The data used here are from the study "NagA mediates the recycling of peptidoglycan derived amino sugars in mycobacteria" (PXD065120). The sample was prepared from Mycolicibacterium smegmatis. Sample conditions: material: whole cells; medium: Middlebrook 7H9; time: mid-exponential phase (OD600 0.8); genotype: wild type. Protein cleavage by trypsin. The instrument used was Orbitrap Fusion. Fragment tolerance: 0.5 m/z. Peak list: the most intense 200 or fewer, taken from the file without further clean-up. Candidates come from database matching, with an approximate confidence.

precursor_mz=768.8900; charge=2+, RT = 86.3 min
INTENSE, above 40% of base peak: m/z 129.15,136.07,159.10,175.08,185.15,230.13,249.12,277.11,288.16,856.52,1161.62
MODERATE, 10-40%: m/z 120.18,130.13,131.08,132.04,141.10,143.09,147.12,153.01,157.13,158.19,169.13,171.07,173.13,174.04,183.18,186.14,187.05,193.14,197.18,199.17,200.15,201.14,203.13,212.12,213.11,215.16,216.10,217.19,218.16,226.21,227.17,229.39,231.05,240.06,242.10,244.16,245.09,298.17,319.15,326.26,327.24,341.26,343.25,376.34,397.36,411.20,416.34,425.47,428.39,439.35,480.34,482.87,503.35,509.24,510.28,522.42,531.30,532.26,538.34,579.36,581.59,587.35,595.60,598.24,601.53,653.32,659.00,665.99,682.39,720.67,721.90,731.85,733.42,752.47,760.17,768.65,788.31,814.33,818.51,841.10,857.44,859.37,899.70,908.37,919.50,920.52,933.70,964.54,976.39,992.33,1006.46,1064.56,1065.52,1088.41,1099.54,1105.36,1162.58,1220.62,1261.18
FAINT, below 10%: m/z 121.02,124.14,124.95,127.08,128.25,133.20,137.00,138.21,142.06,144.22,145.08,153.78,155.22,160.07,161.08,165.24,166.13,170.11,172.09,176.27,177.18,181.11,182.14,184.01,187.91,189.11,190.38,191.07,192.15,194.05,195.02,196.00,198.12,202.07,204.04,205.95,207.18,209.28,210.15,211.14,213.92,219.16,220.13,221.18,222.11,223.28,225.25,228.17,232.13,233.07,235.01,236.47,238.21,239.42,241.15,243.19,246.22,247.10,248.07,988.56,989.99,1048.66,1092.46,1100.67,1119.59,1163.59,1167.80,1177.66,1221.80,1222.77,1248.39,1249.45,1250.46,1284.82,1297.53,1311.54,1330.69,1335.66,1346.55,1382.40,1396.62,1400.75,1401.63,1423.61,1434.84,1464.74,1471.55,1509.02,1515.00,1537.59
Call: LYVPMDSLDQLSR [99%]
Mods: none; Chemical formula: C67H109N17O22S; Explained intensity: 18%; Backbone bonds with an ion: 7 of 12; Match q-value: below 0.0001; From protein: Transcription-repair-coupling factor (mfd, A0R3C5); Taxon: Mycolicibacterium smegmatis; Measured neutral mass: 1535.765 Da; Order not fixed by the main ion series: L1-Y2, M5-D6, S7-L8, Q10-S12
Peak annotations: 175.08: y1+, 503.35: y4+, 818.51: y7+, 1064.56: y9+, 1161.62: y10+, 581.59: y10++, 277.11: b2+, 376.34: b3+, 919.50: b8+, 157.13: y1-H2O+, 244.16: y2-H2O+, 788.31: b7-H2O+, 249.12: a2+, 760.17: prec-H2O++, 136.07: imm. Y, 1065.52: y9+ 13C